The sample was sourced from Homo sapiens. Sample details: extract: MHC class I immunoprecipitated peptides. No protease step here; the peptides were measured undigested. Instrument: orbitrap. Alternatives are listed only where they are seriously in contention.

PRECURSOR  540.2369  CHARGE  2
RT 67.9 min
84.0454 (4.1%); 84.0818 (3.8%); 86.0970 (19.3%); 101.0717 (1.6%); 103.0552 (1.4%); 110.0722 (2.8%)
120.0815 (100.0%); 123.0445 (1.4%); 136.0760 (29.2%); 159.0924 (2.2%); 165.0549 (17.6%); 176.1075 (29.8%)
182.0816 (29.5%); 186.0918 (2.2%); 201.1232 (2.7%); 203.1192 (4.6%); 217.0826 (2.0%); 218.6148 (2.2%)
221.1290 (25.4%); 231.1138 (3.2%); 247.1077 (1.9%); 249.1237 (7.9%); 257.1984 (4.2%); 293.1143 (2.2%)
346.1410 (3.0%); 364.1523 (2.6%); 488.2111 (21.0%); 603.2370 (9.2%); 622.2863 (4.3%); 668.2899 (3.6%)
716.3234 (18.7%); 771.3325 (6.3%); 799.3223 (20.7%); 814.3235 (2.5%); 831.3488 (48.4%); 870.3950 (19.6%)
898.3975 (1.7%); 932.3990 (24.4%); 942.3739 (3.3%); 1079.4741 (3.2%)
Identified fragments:
- y1, 182.0816
- y5, 716.3234
- y6, 831.3488
- y7, 932.3990
- b2, 249.1237
- b3, 364.1523
- b7, 898.3975
- y2-H2O, 293.1143
- b2-H2O, 231.1138
- b3-H2O, 346.1410
- b5-H2O, 622.2863
- a2, 221.1290
- a7, 870.3950
- precursor, 1079.4741
- int TD, 217.0826
- imm. E-H2O, 84.0454
- imm. L/I, 86.0970
- imm. F, 120.0815
- imm. Y, 136.0760
Candidate: FTDYLEEY
Conf.: probable
Not ruled out: none
Elemental formula: C51H66N8O18
Matched intensity: 71%
Bond coverage: 4 of 7
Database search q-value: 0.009
Protein: Cysteine protease ATG4A (ATG4A, Q8WYN0)
Residues: 15-22
Observed mass: 1078.459 Da
Stretches of unproven order: Y4-E7